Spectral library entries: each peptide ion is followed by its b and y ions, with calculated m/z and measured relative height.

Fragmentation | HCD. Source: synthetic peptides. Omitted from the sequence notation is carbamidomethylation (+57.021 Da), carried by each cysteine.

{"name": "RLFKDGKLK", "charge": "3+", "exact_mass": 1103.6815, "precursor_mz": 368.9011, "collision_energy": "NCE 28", "peak_mz": [845.499, 717.404, 688.435, 660.383, 560.340, 545.356, 479.795, 445.313, 423.253, 417.261, 330.695, 280.674, 273.182, 270.192, 260.197, 223.160, 147.113], "I": [6, 11, 12, 19, 93, 28, 27, 51, 50, 100, 37, 12, 5, 50, 25, 21, 37], "ion": ["b7", "b6", "y6", "b5", "y5", "b4", "b8++", "y4", "b7++", "b3", "b5++", "y5++", "b4++", "b2", "y2", "y4++", "y1"]}

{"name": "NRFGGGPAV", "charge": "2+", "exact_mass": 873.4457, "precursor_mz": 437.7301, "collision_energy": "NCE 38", "peak_mz": [757.374, 686.337, 589.284, 532.263, 475.241, 286.176, 271.151, 118.086], "I": [6, 3, 100, 4, 2, 2, 5, 12], "ion": ["b8", "b7", "b6", "b5", "b4", "y3", "b2", "y1"]}

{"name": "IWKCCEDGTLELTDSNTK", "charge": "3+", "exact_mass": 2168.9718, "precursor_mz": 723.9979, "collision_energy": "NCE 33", "peak_mz": [1178.590, 1150.466, 1020.521, 992.396, 935.911, 907.437, 877.370, 778.394, 748.327, 665.310, 647.312, 588.296, 575.736, 564.262, 449.235, 362.203, 300.171, 248.160, 225.121, 147.113], "I": [4, 15, 24, 11, 10, 75, 4, 95, 3, 100, 12, 9, 8, 52, 57, 15, 28, 18, 2, 16], "ion": ["y11", "b9", "y9", "b7", "y16++", "y8", "b6", "y7", "b5", "y6", "y12++", "b4", "b9++", "y5", "y4", "y3", "b2", "y2", "y4++", "y1"]}

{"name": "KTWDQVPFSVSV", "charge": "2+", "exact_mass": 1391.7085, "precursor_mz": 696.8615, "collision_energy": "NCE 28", "peak_mz": [1275.637, 1188.605, 1089.536, 1002.504, 855.436, 758.383, 734.408, 659.315, 638.322, 635.340, 545.272, 501.756, 428.222, 416.229, 391.219, 379.695, 304.187, 230.150, 205.118, 118.086], "I": [4, 40, 37, 21, 2, 100, 4, 6, 7, 39, 10, 2, 8, 2, 3, 2, 5, 2, 76, 8], "ion": ["b11", "b10", "b9", "b8", "b7", "b6", "y7", "b5", "b11++", "y6", "b9++", "b8++", "b7++", "b3", "y4", "b6++", "y3", "b2", "y2", "y1"]}

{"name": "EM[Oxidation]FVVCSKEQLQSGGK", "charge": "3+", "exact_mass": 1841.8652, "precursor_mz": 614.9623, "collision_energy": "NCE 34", "peak_mz": [1320.658, 1221.589, 1061.559, 974.527, 857.419, 846.432, 783.901, 717.389, 710.367, 660.832, 611.298, 589.330, 531.283, 523.222, 487.767, 476.246, 424.154, 348.188, 277.085, 261.156, 204.134, 147.113], "I": [9, 18, 34, 16, 4, 36, 38, 17, 29, 100, 91, 21, 18, 3, 10, 17, 6, 37, 22, 16, 15, 18], "ion": ["y12", "y11", "y10", "y9", "y15++", "y8", "y14++", "y7", "y13++", "y12++", "y11++", "y6", "y10++", "b4", "y9++", "y5", "b3", "y4", "b2", "y3", "y2", "y1"]}

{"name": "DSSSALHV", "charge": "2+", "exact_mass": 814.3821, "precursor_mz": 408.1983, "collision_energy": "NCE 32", "peak_mz": [700.362, 613.330, 526.298, 439.266, 368.229, 255.145, 203.066, 118.086], "I": [2, 31, 30, 19, 19, 100, 20, 5], "ion": ["y7", "y6", "y5", "y4", "y3", "y2", "b2", "y1"]}

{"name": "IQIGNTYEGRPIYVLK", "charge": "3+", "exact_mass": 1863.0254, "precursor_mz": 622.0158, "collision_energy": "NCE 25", "peak_mz": [875.978, 811.949, 802.925, 755.407, 726.896, 669.874, 619.351, 473.298, 355.234, 260.197, 242.150, 147.113], "I": [11, 100, 1, 41, 3, 2, 2, 2, 3, 2, 34, 4], "ion": ["y15++", "y14++", "b14++", "y13++", "y12++", "y11++", "y10++", "y8++", "b3", "y2", "b2", "y1"]}

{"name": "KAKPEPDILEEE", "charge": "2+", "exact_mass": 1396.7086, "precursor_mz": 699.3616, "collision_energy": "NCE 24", "peak_mz": [1269.621, 1250.663, 1198.584, 1121.620, 1070.489, 992.578, 879.493, 844.393, 766.409, 632.314, 625.835, 561.314, 554.330, 519.230, 496.792, 440.250, 406.146, 383.708, 328.234, 277.103, 200.139, 148.060], "I": [4, 6, 3, 43, 13, 38, 28, 11, 10, 5, 100, 56, 20, 13, 19, 10, 15, 1, 21, 28, 7, 21], "ion": ["y11", "b11", "y10", "b10", "y9", "b9", "b8", "y7", "b7", "y5", "b11++", "b10++", "b5", "y4", "b9++", "b8++", "y3", "b7++", "b3", "y2", "b2", "y1"]}

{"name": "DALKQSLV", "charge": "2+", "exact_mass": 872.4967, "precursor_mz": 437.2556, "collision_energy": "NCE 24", "peak_mz": [756.425, 687.440, 643.341, 574.356, 556.309, 446.261, 428.250, 378.716, 344.224, 322.174, 318.202, 300.155, 231.170, 187.071, 118.086], "I": [86, 43, 100, 37, 16, 4, 14, 7, 6, 13, 2, 8, 9, 31, 79], "ion": ["b7", "y6", "b6", "y5", "b5", "y4", "b4", "b7++", "y6++", "b6++", "y3", "b3", "y2", "b2", "y1"]}

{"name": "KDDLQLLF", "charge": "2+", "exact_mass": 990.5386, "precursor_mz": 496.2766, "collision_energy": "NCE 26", "peak_mz": [826.467, 713.383, 600.299, 472.240, 413.737, 392.254, 357.195, 300.653, 279.170, 166.086], "I": [58, 100, 32, 2, 2, 1, 9, 8, 16, 53], "ion": ["b7", "b6", "b5", "b4", "b7++", "y3", "b6++", "b5++", "y2", "y1"]}

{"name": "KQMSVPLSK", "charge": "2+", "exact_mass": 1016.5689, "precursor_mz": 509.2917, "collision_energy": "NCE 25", "peak_mz": [889.481, 871.471, 784.439, 761.423, 671.354, 630.382, 574.302, 543.350, 475.233, 445.244, 444.282, 436.239, 388.201, 347.229, 336.181, 257.161, 234.145, 147.113], "I": [99, 21, 23, 100, 1, 29, 29, 6, 2, 13, 75, 29, 8, 4, 5, 11, 37, 19], "ion": ["y8", "b8", "b7", "y7", "b6", "y6", "b5", "y5", "b4", "y8++", "y4", "b8++", "b3", "y3", "b6++", "b2", "y2", "y1"]}

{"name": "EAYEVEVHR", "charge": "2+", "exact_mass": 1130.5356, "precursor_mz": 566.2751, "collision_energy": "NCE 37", "peak_mz": [1002.500, 931.463, 768.400, 639.357, 592.261, 540.289, 493.193, 466.235, 411.246, 384.704, 364.150, 320.182, 312.178, 201.087, 175.119], "I": [5, 39, 77, 100, 1, 72, 3, 5, 40, 1, 7, 5, 25, 30, 43], "ion": ["y8", "y7", "y6", "y5", "b5", "y4", "b4", "y7++", "y3", "y6++", "b3", "y5++", "y2", "b2", "y1"]}